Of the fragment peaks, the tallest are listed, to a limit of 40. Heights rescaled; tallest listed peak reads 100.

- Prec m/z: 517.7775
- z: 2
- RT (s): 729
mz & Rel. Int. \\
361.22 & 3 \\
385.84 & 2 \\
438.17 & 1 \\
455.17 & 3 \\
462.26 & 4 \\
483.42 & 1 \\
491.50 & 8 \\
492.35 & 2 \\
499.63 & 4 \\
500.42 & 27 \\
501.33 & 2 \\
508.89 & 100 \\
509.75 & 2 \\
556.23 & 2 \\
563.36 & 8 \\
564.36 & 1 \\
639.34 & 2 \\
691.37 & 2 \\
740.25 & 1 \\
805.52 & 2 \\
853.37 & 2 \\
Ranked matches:
1. QTNQTTTIK	99%
Mass error: +0.1 ppm; Precursor neutral mass: 1033.540 Da; Stretches of unproven order: Q1-T2, N3-Q4, T7-K9
Ion assignments:
361.22,y3
455.17,b4-NH3
462.26,y4
508.89,precursor-H2O++
556.23,b5-NH3
563.36,y5
564.36,y5 isotope
805.52,y7

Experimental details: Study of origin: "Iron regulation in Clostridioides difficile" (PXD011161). Material from Clostridioides difficile 050-P50-2011 was analysed. Sample conditions: material: cells (cytoplasmic proteome); genotype: wild type; treatment: high iron; dose: 15 µM iron; time: exponential growth phase; medium: Clostridium difficile minimal medium (CDMM). Digest: trypsin. Instrument: LTQ Orbitrap Elite; fragmentation: CID. MS2 resolution: low (0.5 m/z tolerance).